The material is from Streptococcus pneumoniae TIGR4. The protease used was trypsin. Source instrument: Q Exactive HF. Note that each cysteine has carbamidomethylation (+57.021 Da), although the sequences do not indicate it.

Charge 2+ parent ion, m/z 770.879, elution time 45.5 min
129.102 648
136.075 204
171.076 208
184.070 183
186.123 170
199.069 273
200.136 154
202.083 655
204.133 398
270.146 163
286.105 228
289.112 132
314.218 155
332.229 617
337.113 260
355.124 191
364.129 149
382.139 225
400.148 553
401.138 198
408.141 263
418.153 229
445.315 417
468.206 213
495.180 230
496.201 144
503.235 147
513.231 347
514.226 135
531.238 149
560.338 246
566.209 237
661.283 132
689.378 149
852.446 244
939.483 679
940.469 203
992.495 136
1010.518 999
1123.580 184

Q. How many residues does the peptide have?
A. The peptide has 14 residues.

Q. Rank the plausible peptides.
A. ESSNIASYEDLKGK (prob. 99%)

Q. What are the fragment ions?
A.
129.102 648 y1-H2O
136.075 204 immonium Y
171.076 208 ?
184.070 183 internal SN-H2O
186.123 170 y2-H2O
199.069 273 b2-H2O
200.136 154 ?
202.083 655 internal SN
204.133 398 y2
270.146 163 ?
286.105 228 b3-H2O
289.112 132 internal SSN
314.218 155 y3-H2O
332.229 617 y3
337.113 260 ?
355.124 191 ?
364.129 149 ?
382.139 225 ?
400.148 553 b4-H2O
401.138 198 b4-NH3
408.141 263 internal YED
418.153 229 b4
445.315 417 y4
468.206 213 ?
495.180 230 ?
496.201 144 ?
503.235 147 ?
513.231 347 b5-H2O
514.226 135 ?
531.238 149 b5
560.338 246 y5
566.209 237 ?
661.283 132 ?
689.378 149 y6
852.446 244 y7
939.483 679 y8
940.469 203 ?
992.495 136 y9-H2O
1010.518 999 y9
1123.580 184 y10

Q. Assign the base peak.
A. Ion y9 is the peak at m/z 1010.518: the last 9 residues (ASYEDLKGK), charge 1+.

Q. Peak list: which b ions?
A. b4 and b5.

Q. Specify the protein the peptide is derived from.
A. Amino acid ABC transporter, amino acid-binding protein/permease protein (SP_1241, A0A0H2UQ91), residues 361 to 374.

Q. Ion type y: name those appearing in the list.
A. y2, y3, y4, y5, y6, y7, y8, y9 and y10.